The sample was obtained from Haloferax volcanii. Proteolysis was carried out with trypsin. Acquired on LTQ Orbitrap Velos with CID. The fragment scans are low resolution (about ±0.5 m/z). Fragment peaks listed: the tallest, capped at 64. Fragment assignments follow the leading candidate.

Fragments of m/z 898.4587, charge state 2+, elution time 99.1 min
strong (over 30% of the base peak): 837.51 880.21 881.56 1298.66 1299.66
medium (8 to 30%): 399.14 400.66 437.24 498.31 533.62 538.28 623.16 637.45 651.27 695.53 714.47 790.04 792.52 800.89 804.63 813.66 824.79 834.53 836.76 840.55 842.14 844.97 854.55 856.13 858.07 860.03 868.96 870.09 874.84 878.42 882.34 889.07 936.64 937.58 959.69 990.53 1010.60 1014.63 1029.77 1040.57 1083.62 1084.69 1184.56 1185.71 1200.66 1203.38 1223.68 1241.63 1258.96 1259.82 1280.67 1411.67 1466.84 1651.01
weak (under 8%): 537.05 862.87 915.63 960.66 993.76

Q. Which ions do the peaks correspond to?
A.
| m/z | ion |
|---|---|
| 437.24 | y3 |
| 498.31 | b5 |
| 538.28 | y4 |
| 651.27 | y5 |
| 813.66 | y15 2+ |
| 837.51 | y7 |
| 936.64 | y8 |
| 937.58 | y8 iso1 |
| 959.69 | b10 |
| 960.66 | b10 iso1 |
| 1083.62 | y9 |
| 1084.69 | y9 iso1 |
| 1184.56 | y10 |
| 1185.71 | y10 iso1 |
| 1223.68 | y11-H2O |
| 1241.63 | y11 |
| 1280.67 | y12-H2O |
| 1298.66 | y12 |
| 1299.66 | y12 iso1 |
| 1411.67 | y13 |

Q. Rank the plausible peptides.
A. VAVDIGGTFVDAITFDR, probability 0.90

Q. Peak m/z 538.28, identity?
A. m/z 538.28 is assigned as y4, that is, the last 4 residues (TFDR), charge 1+.

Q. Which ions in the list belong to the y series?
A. y3, y4, y5, y7, y8, y9, y10, y11, y12, y13 and y15.

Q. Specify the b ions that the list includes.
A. b5 and b10.